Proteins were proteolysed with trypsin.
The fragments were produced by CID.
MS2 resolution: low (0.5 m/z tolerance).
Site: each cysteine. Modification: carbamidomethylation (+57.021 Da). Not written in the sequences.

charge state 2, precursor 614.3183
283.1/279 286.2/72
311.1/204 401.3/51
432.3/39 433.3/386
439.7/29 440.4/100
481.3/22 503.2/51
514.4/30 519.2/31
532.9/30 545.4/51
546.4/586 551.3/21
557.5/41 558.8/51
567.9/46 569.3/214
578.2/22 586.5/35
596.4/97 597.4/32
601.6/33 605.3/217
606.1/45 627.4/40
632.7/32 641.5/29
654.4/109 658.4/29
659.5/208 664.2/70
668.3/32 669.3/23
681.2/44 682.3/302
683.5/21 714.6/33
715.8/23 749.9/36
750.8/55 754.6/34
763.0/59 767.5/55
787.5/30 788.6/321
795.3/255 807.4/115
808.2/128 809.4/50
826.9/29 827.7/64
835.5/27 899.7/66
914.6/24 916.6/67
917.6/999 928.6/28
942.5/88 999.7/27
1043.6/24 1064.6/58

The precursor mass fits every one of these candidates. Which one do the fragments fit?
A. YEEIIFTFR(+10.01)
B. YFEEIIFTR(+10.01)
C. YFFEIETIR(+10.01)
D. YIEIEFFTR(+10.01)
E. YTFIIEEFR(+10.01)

YFEEIIFTR(+10.01), listed as B.

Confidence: confident
Peak assignments: 286.2 [y2], 433.3 [y3], 546.4 [y4], 659.5 [y5], 788.6 [y6], 917.6 [y7], 1064.6 [y8], 532.9 [y8++], 311.1 [b2], 440.4 [b3], 569.3 [b4], 682.3 [b5], 795.3 [b6], 942.5 [b7], 1043.6 [b8], 641.5 [y5-H2O], 551.3 [b4-H2O], 664.2 [b5-H2O], 283.1 [a2], 654.4 [a5], 605.3 [parent-H2O++], 683.5 [b5 iso1]